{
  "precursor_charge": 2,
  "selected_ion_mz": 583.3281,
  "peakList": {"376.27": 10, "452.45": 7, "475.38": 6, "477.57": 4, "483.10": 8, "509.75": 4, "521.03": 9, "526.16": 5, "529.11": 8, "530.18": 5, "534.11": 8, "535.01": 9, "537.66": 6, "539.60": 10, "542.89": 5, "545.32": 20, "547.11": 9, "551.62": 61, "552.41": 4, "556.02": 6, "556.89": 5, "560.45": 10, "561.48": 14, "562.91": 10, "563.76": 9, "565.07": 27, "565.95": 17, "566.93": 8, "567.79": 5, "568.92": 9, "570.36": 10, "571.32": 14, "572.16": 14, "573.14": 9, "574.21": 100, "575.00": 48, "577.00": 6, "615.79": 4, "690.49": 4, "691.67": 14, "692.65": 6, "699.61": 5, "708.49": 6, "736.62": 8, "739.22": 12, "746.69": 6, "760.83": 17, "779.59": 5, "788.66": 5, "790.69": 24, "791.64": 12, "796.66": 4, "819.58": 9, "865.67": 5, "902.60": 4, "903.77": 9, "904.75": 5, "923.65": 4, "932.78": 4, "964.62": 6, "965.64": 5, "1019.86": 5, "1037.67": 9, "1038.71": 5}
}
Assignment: M[Oxidation]DIVLTTTKK
Assignment confidence: 99%
Also possible: none
Molecular formula: C50H92N12O17S
Precursor error: -0.7 ppm
Explained intensity: 30%
Precursor neutral mass: 1164.642 Da
Stretches of unproven order: M1-D2, I3-V4, L5-T6, T7-K9
Assignments: 574.21 [precursor-H2O²⁺], 790.69 [y7 or b7], 691.67 [y6], 561.48 [y5-NH3], 570.36 [b5-H2O], 376.27 [b3 or y3], 560.45 [y5-H2O or a5], 903.77 [y8], 692.65 [y6 M+1], 475.38 [b4], 904.75 [y8 M+1], 1019.86 [b9], 477.57 [y4]

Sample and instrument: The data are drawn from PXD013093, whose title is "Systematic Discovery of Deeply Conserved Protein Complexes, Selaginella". The biological material was derived from Selaginella moellendorffii. Sample details: run type: fraction series; material: green tissue; extract: native protein extract, size exclusion chromatography; fraction: SEC fraction 05. Proteolytic enzyme: trypsin. Tandem mass spectra were obtained on Orbitrap Fusion Lumos. MS2 resolution: low (0.5 m/z tolerance).